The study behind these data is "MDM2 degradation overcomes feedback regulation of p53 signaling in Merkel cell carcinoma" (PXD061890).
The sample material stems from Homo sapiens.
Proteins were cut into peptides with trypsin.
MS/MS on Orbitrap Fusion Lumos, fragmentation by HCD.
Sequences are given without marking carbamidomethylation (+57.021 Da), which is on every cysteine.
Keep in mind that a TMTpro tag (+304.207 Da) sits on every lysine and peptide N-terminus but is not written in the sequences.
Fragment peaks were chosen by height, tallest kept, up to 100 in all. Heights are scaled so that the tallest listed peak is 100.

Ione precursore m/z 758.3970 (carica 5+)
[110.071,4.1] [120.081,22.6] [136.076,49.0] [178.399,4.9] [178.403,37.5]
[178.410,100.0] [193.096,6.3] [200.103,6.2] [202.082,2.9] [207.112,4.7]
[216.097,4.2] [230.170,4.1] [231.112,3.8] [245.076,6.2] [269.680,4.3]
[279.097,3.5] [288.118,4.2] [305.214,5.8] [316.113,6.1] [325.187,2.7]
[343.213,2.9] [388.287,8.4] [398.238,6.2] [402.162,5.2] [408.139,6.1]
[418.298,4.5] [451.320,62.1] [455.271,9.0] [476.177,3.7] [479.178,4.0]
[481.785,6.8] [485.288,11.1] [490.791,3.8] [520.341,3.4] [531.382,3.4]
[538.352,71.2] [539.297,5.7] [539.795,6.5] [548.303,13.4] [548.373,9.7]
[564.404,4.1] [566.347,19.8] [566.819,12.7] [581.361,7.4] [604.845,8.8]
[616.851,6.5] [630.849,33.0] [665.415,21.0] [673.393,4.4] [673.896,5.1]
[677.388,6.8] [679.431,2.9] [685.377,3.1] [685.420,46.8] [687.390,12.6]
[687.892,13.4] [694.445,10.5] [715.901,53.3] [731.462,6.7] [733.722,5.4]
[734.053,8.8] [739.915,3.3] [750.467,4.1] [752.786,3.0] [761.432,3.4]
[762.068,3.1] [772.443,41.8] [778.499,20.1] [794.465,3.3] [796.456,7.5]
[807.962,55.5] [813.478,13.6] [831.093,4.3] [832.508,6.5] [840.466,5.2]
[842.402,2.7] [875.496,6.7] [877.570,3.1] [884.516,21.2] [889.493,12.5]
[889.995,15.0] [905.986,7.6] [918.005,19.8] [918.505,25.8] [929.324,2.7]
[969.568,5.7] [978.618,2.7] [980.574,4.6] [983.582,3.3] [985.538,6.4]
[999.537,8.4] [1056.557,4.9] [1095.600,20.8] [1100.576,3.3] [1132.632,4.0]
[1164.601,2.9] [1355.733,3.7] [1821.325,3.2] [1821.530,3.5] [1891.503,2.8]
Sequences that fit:
1. LLAETHYQLGLAYGYNSQYDEAVAQFSK (99%)
Mods: only the fixed ones
Calculated monoisotopic mass: 3786.9390 Da
Error: +2.5 ppm
Intensity explained: 60%
Backbone bonds with an ion: 21 of 27
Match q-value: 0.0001
Protein: Nuclear autoantigenic sperm protein (NASP, P49321)
Location: 582-609
Species: Homo sapiens
Order not fixed by the main ion series: A3-E4, S17-A22
Interpreted peaks:
- immonium H, 110.071
- immonium F, 120.081
- immonium Y, 136.076
- internal AQ, 200.103
- internal NS, 202.082
- internal SQ, 216.097
- internal DE, 245.076
- y2++, 269.680
- internal YD, 279.097
- cleaved tag, 305.214
- internal DEA, 316.113
- y3++, 343.213
- y4-H2O++, 398.238
- internal YDE, 408.139
- b1, 418.298
- y1, 451.320
- internal YDEA, 479.178
- b6++, 485.288
- y2-H2O, 520.341
- b2, 531.382
- y2, 538.352
- b7++, 566.819
- b8++, 630.849
- y3, 685.420
- b9++, 687.390
- b9++ isotope, 687.892
- b10++, 715.901
- b4, 731.462
- b11++, 772.443
- y4-NH3, 796.456
- b12++, 807.962
- y4, 813.478
- b5, 832.508
- y5, 884.516
- b13++, 889.493
- b13++ isotope, 889.995
- b14++, 918.005
- b14++ isotope, 918.505
- b6, 969.568
- y6, 983.582
- b15++, 999.537
- b16++, 1056.557
- b7, 1132.632